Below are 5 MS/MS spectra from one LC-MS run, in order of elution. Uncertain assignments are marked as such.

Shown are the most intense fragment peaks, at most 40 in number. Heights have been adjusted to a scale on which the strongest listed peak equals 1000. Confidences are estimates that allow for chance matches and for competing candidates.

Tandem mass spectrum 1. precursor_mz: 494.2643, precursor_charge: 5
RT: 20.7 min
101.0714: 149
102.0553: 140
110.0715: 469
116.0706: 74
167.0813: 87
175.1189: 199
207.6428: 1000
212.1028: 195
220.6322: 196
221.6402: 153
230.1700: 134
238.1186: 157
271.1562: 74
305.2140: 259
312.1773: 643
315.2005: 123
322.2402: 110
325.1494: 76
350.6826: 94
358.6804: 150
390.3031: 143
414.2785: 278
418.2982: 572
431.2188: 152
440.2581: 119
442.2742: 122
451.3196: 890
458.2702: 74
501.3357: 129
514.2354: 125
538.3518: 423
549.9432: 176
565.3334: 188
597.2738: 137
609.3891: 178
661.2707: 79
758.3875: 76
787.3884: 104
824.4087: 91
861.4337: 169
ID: (tmtpro)-H(ox)EEAPGHRPTTNPNASK(tmtpro) - 25%; or (tmtpro)-HEEAP(ox)GHRPTTNPNASK(tmtpro) - 10%
Fragment assignments under the best match: 102.0553 immonium E | 110.0715 immonium H | 305.2140 intact tag | 358.6804 b3²⁺ | 451.3196 y1 | 458.2702 b1 | 538.3518 y2 | 549.9432 b12³⁺ | 609.3891 y3 | 758.3875 b11-H2O²⁺ | 787.3884 b4 | 824.4087 b12²⁺

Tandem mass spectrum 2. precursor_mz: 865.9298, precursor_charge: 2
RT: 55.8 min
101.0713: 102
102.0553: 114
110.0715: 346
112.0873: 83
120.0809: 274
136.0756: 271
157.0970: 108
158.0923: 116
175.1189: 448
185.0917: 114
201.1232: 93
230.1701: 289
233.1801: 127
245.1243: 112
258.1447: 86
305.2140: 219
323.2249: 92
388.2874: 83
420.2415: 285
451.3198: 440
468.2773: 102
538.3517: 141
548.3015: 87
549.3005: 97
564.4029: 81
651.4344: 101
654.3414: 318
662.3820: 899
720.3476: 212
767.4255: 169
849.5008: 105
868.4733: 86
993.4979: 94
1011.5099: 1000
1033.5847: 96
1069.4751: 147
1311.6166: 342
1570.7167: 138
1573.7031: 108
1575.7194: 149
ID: (tmtpro)-DGAGN(deam)SFDLSSLSR - 90%
Elemental formula: C66[13C]7H116N18[15N]2O28
Protein match: Cation-independent mannose-6-phosphate receptor (IGF2R, P11717)
Order not shown by the fragments: G2-A3, G4-N5, S6-D8, S10-S13
Fragment assignments: 112.0873 immonium R-NH3 | 120.0809 immonium F | 158.0923 y1-NH3 | 175.1189 y1 | 201.1232 internal-LS | 245.1243 y2-NH3 | 305.2140 intact tag | 420.2415 b1 | 548.3015 b3 | 549.3005 y5 | 662.3820 y6 | 720.3476 b5 | 993.4979 y9-H2O | 1011.5099 y9 | 1069.4751 b8 | 1311.6166 y13

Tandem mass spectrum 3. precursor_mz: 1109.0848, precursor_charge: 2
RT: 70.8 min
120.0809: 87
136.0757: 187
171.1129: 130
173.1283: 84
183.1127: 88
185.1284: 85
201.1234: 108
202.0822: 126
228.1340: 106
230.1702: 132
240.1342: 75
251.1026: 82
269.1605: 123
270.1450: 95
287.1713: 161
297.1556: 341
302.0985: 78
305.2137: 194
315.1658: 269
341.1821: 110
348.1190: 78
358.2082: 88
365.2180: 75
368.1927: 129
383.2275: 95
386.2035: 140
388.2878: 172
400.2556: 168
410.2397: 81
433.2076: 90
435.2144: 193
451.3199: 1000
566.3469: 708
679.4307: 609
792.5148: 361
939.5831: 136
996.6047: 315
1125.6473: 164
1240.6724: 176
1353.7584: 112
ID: LGGSLADSYLDEGFLLDK(tmtpro) - 99%
Elemental formula: C94[13C]7H158N20[15N]2O33
Protein match: T-complex protein 1 subunit beta (CCT2, P78371)
Order not shown by the fragments: L1-G2, L5-Y9
Fragment assignments: 120.0809 immonium F | 136.0757 immonium Y | 171.1129 b2 | 173.1283 internal-SL-CO | 183.1127 internal-SL-H2O | 185.1284 internal-LA | 201.1234 internal-SL | 202.0822 internal-GGS | 228.1340 b3 | 251.1026 internal-SY | 287.1713 a4 | 297.1556 b4-H2O | 302.0985 internal-DEG | 305.2137 intact tag | 315.1658 b4 | 410.2397 b5-H2O | 451.3199 y1 | 566.3469 y2 | 679.4307 y3 | 792.5148 y4 | 939.5831 y5 | 996.6047 y6 | 1125.6473 y7 | 1240.6724 y8 | 1353.7584 y9

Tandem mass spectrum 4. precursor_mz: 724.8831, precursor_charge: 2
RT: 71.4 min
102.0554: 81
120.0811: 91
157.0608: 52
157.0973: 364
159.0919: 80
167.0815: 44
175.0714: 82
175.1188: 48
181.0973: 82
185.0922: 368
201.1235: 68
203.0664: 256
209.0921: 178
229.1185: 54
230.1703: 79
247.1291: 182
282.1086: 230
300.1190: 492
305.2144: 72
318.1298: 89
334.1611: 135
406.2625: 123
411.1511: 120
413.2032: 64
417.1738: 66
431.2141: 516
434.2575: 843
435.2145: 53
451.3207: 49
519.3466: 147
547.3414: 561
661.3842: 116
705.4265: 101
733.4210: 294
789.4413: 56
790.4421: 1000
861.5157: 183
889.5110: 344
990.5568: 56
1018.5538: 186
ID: (tmtpro)-EIWGVEPSDL - 99%
Elemental formula: C60[13C]7H102N12[15N]2O21
Protein match: Glycogen phosphorylase, brain form (PYGB, P11216)
Order not shown by the fragments: D9-L10
Fragment assignments: 102.0554 immonium E | 157.0973 internal-GV | 159.0919 immonium W | 167.0815 internal-PS-H2O | 175.0714 internal-SD-CO | 185.0922 internal-PS | 203.0664 internal-SD | 229.1185 y2-H2O | 247.1291 y2 | 282.1086 internal-PSD-H2O | 300.1190 internal-PSD | 305.2144 intact tag | 334.1611 y3 | 406.2625 a1 | 413.2032 y4-H2O | 431.2141 y4 | 434.2575 b1 | 519.3466 a2 | 547.3414 b2 | 705.4265 a3 | 733.4210 b3 | 790.4421 b4 | 861.5157 a5 | 889.5110 b5 | 990.5568 a6 | 1018.5538 b6

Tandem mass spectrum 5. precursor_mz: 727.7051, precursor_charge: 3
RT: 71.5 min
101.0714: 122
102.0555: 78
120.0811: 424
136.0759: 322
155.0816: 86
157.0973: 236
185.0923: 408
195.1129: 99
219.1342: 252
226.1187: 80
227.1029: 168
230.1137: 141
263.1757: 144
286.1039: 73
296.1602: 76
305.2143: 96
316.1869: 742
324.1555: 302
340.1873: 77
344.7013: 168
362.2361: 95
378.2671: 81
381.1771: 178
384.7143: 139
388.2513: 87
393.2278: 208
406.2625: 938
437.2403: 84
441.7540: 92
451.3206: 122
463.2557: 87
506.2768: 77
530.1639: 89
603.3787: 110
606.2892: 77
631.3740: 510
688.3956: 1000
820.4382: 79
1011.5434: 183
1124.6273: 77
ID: (tmtpro)-TPQGPPEIYSDTQFPSL - 99%
Elemental formula: C93[13C]7H150N20[15N]2O32
Protein match: Protein CDV3 homolog (CDV3, Q9UKY7)
Order not shown by the fragments: P2-Q3, P5-E7, Y9-Q13, S16-L17
Fragment assignments: 101.0714 immonium Q | 102.0555 immonium E | 120.0811 immonium F | 136.0759 immonium Y | 155.0816 internal-GP | 157.0973 internal-PS-CO | 185.0923 internal-PS | 195.1129 internal-PP | 219.1342 y2 | 226.1187 internal-PQ | 227.1029 internal-PE | 230.1137 internal-TQ | 305.2143 intact tag | 316.1869 y3 | 324.1555 internal-PPE | 340.1873 internal-PEI | 378.2671 a1 | 381.1771 internal-GPPE | 406.2625 b1 | 437.2403 internal-PPEI | 463.2557 y4 | 603.3787 a3 | 606.2892 internal-PQGPPE | 631.3740 b3 | 688.3956 b4 | 1011.5434 b7 | 1124.6273 b8

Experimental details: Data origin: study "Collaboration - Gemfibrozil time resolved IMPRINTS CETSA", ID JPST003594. The sample was obtained from Homo sapiens. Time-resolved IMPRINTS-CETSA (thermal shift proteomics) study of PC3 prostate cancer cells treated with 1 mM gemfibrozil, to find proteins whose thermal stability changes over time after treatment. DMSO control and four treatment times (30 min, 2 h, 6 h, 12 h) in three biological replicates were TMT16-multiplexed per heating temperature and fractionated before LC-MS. PC3 cells treated with gemfibrozil or DMSO, heat-challenged at several temperatures, soluble proteins digested, TMT16 labelled and pooled per temperature, fractionated offline, analysed on a Q Exactive. The sample: strain: PC3; fraction: 5. The proteins were cleaved with trypsin. Note that the data were acquired on Q Exactive with HCD fragmentation.